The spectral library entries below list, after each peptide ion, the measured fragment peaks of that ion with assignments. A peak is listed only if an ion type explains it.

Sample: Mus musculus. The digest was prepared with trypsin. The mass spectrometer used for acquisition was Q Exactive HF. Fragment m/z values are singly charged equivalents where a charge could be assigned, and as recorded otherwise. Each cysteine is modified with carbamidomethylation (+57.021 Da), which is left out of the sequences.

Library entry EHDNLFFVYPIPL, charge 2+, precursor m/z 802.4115
120.080: 6% imm. F
136.075: 13% imm. Y
211.143: 3% y2-H2O
229.154: 100% y2
233.129: 1% int. YP-CO
249.097: 4% b2-H2O
261.123: 3% int. YP
342.238: 2% y3
364.122: 2% b3-H2O
374.205: 2% int. YPI
382.136: 1% b3
478.172: 4% b4-H2O
496.176: 2% b4
581.270: 2% a5
591.252: 7% b5-H2O
609.262: 9% b5
738.319: 3% b6-H2O
739.308: 2% b6-NH3
756.329: 10% b6
903.396: 9% b7
1002.467: 9% b8
1165.526: 8% b9
P(correct): 0.99

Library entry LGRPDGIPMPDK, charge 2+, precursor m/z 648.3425
112.086: 2% imm. R-NH3
129.102: 20% y1-H2O
130.086: 23% y1-NH3
147.112: 41% y1
185.092: 8% int. PD-CO
201.105: 4% int. PM-CO
213.086: 20% int. PD
229.100: 6% int. PM
244.129: 6% y2-H2O
262.138: 36% y2
327.213: 11% b3
341.175: 13% y3-H2O
355.200: 5% b7 2+
359.191: 100% y3
490.230: 5% y4
539.292: 26% b5
587.284: 21% y5
596.314: 19% b6
681.403: 31% a7
692.367: 3% b7-NH3
709.397: 62% b7
757.384: 4% y7
806.451: 8% b8
909.494: 56% a9
937.489: 62% b9
969.459: 3% y9
1149.571: 6% b11
1295.677: 64% p
P(correct): 0.99

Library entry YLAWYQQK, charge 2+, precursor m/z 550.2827
84.044: 3% imm. Q-NH3
84.080: 3% imm. K-NH3
86.096: 30% imm. L/I
101.071: 7% imm. Q
129.102: 7% y1-H2O
130.087: 6% y1-NH3
136.076: 100% imm. Y
147.112: 2% y1
159.091: 8% imm. W
185.129: 3% int. LA
230.128: 4% int. AW-CO
249.159: 61% a2
257.161: 4% y2-H2O
258.122: 10% int. AW
258.145: 6% y2-NH3
275.171: 7% y2
277.154: 17% b2
292.128: 6% int. YQ
385.220: 4% y3-H2O
386.202: 10% y3-NH3
403.231: 4% y3
420.189: 3% int. YQQ
566.294: 13% y4
752.368: 4% y5
823.401: 9% y6
P(correct): 0.99

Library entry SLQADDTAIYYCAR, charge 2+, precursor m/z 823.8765
136.075: 8% imm. Y
172.107: 8% int. QA-CO
173.128: 100% a2
175.119: 19% y1
185.127: 3% int. AI
200.103: 10% int. QA
201.123: 37% b2
204.079: 4% int. CA-CO
232.073: 5% int. CA
242.149: 5% int. LQ
246.156: 9% y2
311.171: 4% b3-H2O
315.130: 11% int. QAD
324.101: 4% int. YC
329.181: 19% b3
389.160: 13% y3-NH3
400.220: 8% b4
403.147: 5% int. ADDT
406.184: 23% y3
552.222: 6% y4-NH3
569.249: 42% y4
714.814: 11% y12-H2O 2+
732.311: 86% y5
845.395: 63% y6
916.433: 53% y7
1017.476: 47% y8
1132.505: 43% y9
1247.531: 41% y10
1318.564: 67% y11
1446.617: 5% y12
P(correct): 0.99

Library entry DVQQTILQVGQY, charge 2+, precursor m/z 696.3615
101.070: 100% imm. Q
136.075: 66% imm. Y
182.081: 33% y1
187.107: 99% a2
215.101: 42% b2
285.154: 52% int. QVG
292.128: 49% y2-H2O
293.111: 91% y2-NH3
310.138: 21% y2
341.218: 18% int. LQV
343.159: 44% b3
350.133: 42% y3-NH3
367.158: 13% y3
449.202: 12% y4-NH3
456.277: 9% int. QTIL
466.229: 13% y4
471.214: 15% b4
554.256: 69% b5-H2O
572.263: 30% b5
594.284: 9% y5
667.337: 53% b6-H2O
685.346: 10% b6
798.423: 12% b7
P(correct): 0.99